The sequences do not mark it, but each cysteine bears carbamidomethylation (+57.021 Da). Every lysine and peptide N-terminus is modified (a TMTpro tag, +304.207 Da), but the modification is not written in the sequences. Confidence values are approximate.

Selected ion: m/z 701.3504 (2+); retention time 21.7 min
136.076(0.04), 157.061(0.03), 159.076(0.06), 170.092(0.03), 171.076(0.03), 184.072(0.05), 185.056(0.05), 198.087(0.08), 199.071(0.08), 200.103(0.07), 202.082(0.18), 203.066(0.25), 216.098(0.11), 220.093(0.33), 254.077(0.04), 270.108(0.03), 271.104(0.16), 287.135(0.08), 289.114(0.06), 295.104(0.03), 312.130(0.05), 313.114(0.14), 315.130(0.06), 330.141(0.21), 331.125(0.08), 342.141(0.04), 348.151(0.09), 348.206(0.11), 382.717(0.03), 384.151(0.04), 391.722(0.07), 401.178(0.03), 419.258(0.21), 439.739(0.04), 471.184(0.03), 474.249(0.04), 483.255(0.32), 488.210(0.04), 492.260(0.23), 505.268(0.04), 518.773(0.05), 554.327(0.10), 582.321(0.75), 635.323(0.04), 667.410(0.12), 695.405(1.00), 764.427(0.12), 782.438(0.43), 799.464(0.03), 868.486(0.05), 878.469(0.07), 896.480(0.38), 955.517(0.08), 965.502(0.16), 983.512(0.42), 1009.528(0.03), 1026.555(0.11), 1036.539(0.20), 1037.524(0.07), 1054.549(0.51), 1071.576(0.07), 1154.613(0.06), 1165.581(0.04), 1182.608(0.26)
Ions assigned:
220.09: y2 +SN
348.15: y3 +Q
419.26: b1 +N
582.32: b2 +Y
695.41: b3 +I
782.44: b4 +S
896.48: b5 +N
983.51: b6 +S
1054.55: b7 +A
1182.61: b8 +Q
202.08: y2-H2O
203.07: y2-NH3
330.14: y3-H2O
331.13: y3-NH3
401.18: y4-H2O
488.21: y5-H2O
764.43: b4-H2O
878.47: b5-H2O
965.50: b6-H2O
1036.54: b7-H2O
1037.52: b7-NH3
1165.58: b8-NH3
554.33: a2
667.41: a3
868.49: a5
955.52: a6
1026.56: a7
1154.61: a8
159.08: int(SA)
198.09: int(QS-H2O)
200.10: int(AQ)
216.10: int(QS)
271.10: int(SNS-H2O)
287.14: int(SAQ)
289.11: int(SNS)
136.08: imm Y
Top hit: NYISNSAQSN
Confidence: 0.99
Formula: C52[13C]7H93N15[15N]2O22; Calculated mass: 1400.6857 Da; Matched intensity: 79%; Cleavages seen: 8 of 9; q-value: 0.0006; Observed mass: 1400.686 Da; Termini: one end was not made by the enzyme

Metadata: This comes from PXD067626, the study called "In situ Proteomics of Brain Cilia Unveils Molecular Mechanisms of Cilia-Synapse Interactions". Origin (species): Mus musculus. Sample details: extract: streptavidin-enriched biotinylated proteins; fraction: fraction 3. The enzyme used for digestion was trypsin. Fragmented by HCD.